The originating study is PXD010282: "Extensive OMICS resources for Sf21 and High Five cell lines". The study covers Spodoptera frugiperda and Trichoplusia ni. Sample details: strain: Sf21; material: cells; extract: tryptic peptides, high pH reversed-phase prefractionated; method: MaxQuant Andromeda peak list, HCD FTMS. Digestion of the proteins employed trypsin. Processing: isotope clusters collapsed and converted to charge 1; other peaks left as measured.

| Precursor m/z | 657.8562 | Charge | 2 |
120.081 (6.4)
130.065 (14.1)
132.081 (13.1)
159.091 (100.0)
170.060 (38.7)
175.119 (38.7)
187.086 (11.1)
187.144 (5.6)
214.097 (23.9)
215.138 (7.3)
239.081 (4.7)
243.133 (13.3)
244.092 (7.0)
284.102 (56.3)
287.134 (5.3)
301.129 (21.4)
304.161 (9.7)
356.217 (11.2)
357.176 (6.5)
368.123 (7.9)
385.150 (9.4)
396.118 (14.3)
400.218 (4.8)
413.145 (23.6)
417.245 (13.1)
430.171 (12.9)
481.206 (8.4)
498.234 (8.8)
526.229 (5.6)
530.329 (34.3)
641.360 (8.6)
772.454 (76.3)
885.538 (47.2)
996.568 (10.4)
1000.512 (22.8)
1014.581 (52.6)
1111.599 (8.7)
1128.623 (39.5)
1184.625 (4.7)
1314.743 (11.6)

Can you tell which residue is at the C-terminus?
It is arginine (R).

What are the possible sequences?
WNELLELLER, 99%

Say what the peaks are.
- y1 +R, 175.119
- y2 +E, 304.161
- y3 +L, 417.245
- y4 +L, 530.329
- y6 +LE, 772.454
- y7 +L, 885.538
- y8 +E, 1014.581
- y9 +N, 1128.623
- b2 +WN, 301.129
- b3 +E, 430.171
- y2-NH3, 287.134
- y3-NH3, 400.218
- y5-H2O, 641.360
- y8-H2O, 996.568
- y9-NH3, 1111.599
- b2-NH3, 284.102
- b3-NH3, 413.145
- b4-NH3, 526.229
- int. EL-CO, 215.138
- int. EL, 243.133
- int. NE, 244.092
- int. ELL, 356.217
- int. NEL, 357.176
- Imm-W, 159.091

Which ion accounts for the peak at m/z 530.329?
Peak m/z 530.329 -> y4: the last 4 residues (LLER), charge 1+.

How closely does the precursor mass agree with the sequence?
Calculated m/z 657.8563 implies an error of -0.1 ppm.

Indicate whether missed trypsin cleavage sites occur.
Zero.

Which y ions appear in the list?
y1, y2, y3, y4, y6, y7, y8 and y9.